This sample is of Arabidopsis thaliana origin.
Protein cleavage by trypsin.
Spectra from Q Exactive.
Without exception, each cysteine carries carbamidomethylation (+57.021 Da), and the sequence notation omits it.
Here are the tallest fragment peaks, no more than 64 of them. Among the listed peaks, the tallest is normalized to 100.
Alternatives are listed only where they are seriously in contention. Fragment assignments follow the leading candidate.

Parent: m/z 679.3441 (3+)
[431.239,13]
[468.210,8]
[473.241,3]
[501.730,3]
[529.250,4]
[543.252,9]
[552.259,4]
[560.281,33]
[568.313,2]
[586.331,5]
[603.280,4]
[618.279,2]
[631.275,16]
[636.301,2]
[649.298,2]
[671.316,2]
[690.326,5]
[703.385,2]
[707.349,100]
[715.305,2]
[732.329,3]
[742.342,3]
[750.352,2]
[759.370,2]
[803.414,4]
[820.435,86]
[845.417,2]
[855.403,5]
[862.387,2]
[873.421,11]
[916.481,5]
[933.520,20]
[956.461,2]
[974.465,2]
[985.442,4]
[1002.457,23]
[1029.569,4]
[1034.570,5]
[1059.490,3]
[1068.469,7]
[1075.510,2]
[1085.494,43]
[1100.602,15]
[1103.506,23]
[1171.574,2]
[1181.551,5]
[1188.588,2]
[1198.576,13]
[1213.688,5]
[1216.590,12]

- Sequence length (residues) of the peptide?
  Number of residues: 16.

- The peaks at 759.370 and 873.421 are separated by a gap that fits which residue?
  The match is asparagine (N): gap 114.051, residue mass 114.043.

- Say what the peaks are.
  y5 = 707.349, y6 = 820.435, b9-H2O = 1085.494, y4 = 560.281, b9 = 1103.506, b8 = 1002.457, y7 = 933.520, b5 = 631.275, y3 = 431.239, b10-H2O = 1198.576, b10 = 1216.590, b7 = 873.421, y4-NH3 = 543.252, b4 = 468.210, y5-NH3 = 690.326, y8 = 1034.570, b7-H2O = 855.403, b9++ = 552.259, y6-NH3 = 803.414, a5 = 603.280, b8++ = 501.730, int(KNET) = 473.241, b6-NH3 = 742.342, a10 = 1188.588, a9 = 1075.510, b6 = 759.370, y11++ = 703.385, a8 = 974.465, a7 = 845.417

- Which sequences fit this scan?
  [-17.0265]-QLENYKNETILFEQQR
Estimated confidence: 0.99

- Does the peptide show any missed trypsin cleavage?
  1 in total, after K6.

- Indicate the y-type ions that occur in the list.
  y3, y4, y5, y6, y7, y8 and y11.